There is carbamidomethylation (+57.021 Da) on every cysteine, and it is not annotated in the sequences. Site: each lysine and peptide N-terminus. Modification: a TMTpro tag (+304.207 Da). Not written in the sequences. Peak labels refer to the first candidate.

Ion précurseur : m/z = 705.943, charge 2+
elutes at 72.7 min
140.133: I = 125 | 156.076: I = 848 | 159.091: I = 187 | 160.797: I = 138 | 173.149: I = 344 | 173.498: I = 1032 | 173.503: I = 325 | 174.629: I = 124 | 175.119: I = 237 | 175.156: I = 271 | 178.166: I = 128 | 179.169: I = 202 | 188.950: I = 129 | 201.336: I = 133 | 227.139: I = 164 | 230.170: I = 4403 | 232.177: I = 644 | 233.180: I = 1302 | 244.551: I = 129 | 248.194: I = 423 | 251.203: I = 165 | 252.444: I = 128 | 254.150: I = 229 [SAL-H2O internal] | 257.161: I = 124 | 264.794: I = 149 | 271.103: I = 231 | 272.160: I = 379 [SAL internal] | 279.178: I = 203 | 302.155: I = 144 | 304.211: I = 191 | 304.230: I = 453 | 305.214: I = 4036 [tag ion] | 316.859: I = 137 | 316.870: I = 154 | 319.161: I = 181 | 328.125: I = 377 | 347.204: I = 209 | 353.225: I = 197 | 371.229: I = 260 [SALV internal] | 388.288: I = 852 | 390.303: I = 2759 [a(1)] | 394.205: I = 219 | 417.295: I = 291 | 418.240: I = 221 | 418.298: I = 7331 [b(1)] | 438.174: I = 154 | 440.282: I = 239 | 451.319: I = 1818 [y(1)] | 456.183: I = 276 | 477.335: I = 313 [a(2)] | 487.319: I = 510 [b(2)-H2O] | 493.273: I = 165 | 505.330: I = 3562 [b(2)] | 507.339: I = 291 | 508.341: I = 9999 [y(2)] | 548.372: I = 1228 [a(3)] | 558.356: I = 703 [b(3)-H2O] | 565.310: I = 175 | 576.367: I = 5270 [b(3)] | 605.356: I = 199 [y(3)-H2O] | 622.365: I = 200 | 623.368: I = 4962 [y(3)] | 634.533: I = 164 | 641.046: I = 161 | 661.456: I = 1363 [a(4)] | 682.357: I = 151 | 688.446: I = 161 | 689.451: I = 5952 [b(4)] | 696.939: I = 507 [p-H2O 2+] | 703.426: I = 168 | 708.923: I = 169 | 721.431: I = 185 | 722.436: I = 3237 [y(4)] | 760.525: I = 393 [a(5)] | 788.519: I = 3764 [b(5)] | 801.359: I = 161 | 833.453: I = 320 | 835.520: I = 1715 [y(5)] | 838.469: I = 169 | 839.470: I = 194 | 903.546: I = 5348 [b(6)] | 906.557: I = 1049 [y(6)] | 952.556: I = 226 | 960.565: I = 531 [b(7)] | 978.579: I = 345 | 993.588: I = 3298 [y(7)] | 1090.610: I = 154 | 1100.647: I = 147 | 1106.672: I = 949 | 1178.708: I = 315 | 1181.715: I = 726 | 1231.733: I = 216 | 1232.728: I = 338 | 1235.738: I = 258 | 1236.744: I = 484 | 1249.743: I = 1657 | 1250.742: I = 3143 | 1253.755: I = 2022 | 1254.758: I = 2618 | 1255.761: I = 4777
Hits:
1. LSALVDGK 50%
2. ISALVDGK 50%
Mass alone cannot separate the I and L versions.
Precursor neutral mass: 1409.871 Da

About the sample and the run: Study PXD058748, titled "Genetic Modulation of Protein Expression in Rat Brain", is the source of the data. Origin (species): Rattus norvegicus. Experimental condition: material: whole brain. The protein sample was treated with trypsin for digestion. Fragmentation: HCD; instrument: Orbitrap Fusion.